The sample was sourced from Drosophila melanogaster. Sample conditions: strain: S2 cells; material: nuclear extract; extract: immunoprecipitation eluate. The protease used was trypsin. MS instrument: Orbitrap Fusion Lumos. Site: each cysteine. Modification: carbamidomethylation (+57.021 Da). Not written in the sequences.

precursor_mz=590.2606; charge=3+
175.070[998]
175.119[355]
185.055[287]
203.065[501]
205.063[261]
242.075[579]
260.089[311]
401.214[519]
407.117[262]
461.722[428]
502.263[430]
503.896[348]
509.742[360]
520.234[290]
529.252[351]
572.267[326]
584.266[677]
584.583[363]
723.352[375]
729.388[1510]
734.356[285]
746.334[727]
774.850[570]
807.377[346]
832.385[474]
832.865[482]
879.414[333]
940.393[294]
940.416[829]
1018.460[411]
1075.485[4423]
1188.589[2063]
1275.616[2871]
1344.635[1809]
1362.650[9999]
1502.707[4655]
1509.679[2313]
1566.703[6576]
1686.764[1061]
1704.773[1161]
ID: DSGM(ox)SSLGGSKDETPER
How sure: 99%
Calculated mass: 1767.7581 Da
Mass error: +1.0 ppm
Bonds covered: 11 of 16
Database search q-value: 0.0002
From protein: Mitochondrial import receptor subunit TOM22 homolog (mge, Q9VZL1)
Position in protein: 13-29
Measured neutral mass: 1767.760 Da
Order taken from the database: D1-S2, G9-K11, D12-E13, P15-E16
Explained peaks:
175.070 a2
175.119 y1
185.055 b2-H2O
203.065 b2
205.063 int GM(ox)
242.075 b3-H2O
260.089 b3
401.214 y3
407.117 b4
502.263 y4
503.896 y14(3+)
509.742 y9(2+)
529.252 y10-H2O(2+)
584.266 precursor-H2O(3+)
584.583 precursor-NH3(3+)
746.334 y6
774.850 y15-H2O(2+)
1018.460 y9
1075.485 y10
1188.589 y11
1275.616 y12
1344.635 y13-H2O
1362.650 y13
1502.707 y15-CH4SO
1509.679 y14
1566.703 y15